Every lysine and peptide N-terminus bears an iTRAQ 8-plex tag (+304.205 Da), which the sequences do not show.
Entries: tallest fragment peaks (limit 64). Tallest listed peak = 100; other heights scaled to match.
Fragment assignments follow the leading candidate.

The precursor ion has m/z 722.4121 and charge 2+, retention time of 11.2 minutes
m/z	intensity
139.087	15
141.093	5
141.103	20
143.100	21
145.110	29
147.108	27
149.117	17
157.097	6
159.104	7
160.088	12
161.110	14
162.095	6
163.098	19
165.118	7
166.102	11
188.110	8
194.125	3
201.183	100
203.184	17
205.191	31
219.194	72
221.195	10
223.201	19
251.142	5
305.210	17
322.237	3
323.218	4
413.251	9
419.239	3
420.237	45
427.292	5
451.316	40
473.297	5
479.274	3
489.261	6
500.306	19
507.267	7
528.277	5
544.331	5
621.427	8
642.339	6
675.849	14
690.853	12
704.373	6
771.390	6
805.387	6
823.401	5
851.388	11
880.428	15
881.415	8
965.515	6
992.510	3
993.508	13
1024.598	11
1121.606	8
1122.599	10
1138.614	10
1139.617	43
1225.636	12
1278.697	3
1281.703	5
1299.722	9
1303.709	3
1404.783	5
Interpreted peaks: 451.316: y1, 621.427: y3, 1024.598: y7, 420.237: b1, 507.267: b2, 823.401: b5, 880.428: b6, 993.508: b7, 489.261: b2-H2O, 805.387: b5-H2O, 479.274: a2, 965.515: a7, 305.210: intact tag
Best candidate: DSTNTGIK [98%]
Modified residues: only the fixed ones | Chemical formula: C47[13C]14H106N16[15N]2O21 | Calculated monoisotopic mass: 1442.8190 Da | Cleavages seen: 5 of 7 | Protein: Methionine aminopeptidase 2 (METAP2, A0A3Q1F228) | Species: Acanthochromis polyacanthus

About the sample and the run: Material from Acanthochromis polyacanthus was analysed. The sample: material: whole brain; time: juvenile, 5 weeks old; extract: protein, tryptic peptides, SCX fractionated; mixed channels: control and elevated CO2 (short-term, long-term, inter-generational) for sensitive and tolerant parental phenotypes. Digested with trypsin. Instrument for these spectra: Q Exactive HF.